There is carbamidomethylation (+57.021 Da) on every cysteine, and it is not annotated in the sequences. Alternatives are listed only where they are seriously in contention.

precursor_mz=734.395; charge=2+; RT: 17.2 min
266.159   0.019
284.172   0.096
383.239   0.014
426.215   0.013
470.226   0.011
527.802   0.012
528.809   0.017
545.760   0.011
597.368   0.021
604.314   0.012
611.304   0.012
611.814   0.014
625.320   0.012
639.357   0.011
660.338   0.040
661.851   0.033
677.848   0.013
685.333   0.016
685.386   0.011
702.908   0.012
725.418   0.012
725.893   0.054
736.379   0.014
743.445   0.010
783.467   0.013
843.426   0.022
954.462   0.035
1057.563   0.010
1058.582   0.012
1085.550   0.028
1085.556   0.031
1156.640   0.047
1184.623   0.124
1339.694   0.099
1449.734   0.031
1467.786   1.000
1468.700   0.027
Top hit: IANDRDSVTLVHK (99%)
Molecular formula: C62H106N20O21 | Calculated mass: 1466.7841 Da | Bond coverage: 6 of 12 | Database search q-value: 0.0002 | Protein match: Isocitrate dehydrogenase [NADP] (icd, P08200) | Location: 218-230
Peak assignments: y2-18 at 266.159, y2 at 284.172, y3 at 383.239, y9(2+) at 527.802, y5 at 597.368, y12(2+) at 677.848, b6 at 685.333, parent-17(2+) at 725.893, y7 at 783.467, b9-18 at 954.462, a10 at 1057.563, b10 at 1085.556, b11 at 1184.623, parent at 1467.786

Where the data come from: Organisms in this study: Saccharomyces cerevisiae and Escherichia coli str. K-12 substr. W3110. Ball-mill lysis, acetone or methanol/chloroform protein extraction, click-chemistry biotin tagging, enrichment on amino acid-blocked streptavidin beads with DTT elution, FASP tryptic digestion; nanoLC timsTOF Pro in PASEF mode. Experimental condition: extract: newly synthesised protein eluate (amino acid-blocked streptavidin beads). The sample was digested using trypsin. Which instrument? Bruker Daltonics timsTOF series.